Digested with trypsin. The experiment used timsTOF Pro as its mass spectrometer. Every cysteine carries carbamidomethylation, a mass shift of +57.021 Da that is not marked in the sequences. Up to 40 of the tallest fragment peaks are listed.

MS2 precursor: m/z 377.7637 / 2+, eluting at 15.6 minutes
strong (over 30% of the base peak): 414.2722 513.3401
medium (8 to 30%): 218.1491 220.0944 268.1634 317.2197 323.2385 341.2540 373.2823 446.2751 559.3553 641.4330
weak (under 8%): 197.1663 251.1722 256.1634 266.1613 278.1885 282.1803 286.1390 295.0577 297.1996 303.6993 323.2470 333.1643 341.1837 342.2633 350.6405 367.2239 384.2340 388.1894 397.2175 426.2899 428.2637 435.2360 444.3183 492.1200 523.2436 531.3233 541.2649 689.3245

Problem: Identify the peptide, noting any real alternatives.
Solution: LKVPVAK, probability 99%

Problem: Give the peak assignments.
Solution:
- y2, 218.1491
- internal PVA, 268.1634
- y3, 317.2197
- b3-H2O, 323.2470
- b3, 341.2540
- y4, 414.2722
- y5, 513.3401
- y6, 641.4330